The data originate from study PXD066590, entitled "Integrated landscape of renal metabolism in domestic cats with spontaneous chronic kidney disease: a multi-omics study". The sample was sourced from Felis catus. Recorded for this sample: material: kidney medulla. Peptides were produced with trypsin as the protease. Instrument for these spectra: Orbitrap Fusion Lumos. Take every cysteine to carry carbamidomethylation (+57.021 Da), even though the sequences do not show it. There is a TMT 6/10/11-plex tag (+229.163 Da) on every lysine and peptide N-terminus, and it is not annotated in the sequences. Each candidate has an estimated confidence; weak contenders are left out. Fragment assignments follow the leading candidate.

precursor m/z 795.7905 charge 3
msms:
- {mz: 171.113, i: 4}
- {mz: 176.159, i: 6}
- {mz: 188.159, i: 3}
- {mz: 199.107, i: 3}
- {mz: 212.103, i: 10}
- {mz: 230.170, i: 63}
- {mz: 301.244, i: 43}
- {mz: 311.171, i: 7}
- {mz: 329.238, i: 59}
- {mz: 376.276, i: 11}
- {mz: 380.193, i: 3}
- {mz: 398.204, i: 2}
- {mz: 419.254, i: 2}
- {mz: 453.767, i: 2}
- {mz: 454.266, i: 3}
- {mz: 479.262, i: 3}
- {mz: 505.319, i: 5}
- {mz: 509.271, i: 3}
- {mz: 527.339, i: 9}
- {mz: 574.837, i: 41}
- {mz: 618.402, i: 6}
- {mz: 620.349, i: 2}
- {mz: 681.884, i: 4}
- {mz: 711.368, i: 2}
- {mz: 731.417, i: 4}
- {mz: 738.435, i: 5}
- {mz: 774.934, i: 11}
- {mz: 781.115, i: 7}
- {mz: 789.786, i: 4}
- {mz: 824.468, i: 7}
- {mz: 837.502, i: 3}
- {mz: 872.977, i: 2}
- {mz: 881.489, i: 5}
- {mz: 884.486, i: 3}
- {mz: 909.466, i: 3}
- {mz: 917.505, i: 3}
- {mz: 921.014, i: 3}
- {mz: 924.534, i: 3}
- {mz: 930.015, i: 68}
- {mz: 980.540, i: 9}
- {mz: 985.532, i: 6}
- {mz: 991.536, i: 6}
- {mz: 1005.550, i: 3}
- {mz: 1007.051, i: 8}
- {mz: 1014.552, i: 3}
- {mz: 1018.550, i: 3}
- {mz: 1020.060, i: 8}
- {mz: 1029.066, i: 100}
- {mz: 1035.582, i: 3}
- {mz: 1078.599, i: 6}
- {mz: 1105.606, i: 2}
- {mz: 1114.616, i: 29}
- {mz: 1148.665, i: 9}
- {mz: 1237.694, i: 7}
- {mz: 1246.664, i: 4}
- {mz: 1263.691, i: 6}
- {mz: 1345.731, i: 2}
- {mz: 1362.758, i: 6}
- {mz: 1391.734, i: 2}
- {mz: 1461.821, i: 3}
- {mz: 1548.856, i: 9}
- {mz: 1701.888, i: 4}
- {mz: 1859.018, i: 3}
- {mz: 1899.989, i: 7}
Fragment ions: y1 376.28, y2 505.32, y3 618.40, y6 1035.58, y7 1148.67, y7^2 574.84, y8 1263.69, y9 1362.76, y9^2 681.88, y10 1461.82, y10^2 731.42, y11 1548.86, y11^2 774.93, y12^2 824.47, y13^2 881.49, y14 1859.02, y14^2 930.02, y14^3 620.35, y15^2 980.54, y16^2 1029.07, b1 329.24, b3 527.34, b5 738.44, b6 837.50, b7 924.53, b10 1237.69, b14^2 884.49, b16^2 1005.55, y5-NH3 917.51, y6-NH3 1018.55, y8-NH3 1246.66, y9-NH3 1345.73, y13-NH3^2 872.98, y14-H2O^2 921.01, y16-H2O^2 1020.06, a1 301.24, precursor-H2O^3 789.79, int(PT-CO) 171.11, int(PT) 199.11, int(PN) 212.10, int(PNV) 311.17, int(PNVS) 398.20, int(PTPNV) 509.27, cleaved tag 230.17
Suggested sequence: VPTPNVSVVDLTCRLEK (confidence 0.99)
Modified residues: only the fixed ones
Calculated monoisotopic mass: 2384.3503 Da
Matched intensity: 84%
Bonds covered: 14 of 16
Protein: Glyceraldehyde-3-phosphate dehydrogenase (GAPDH, Q9N2D5)
Order taken from the database: T12-R14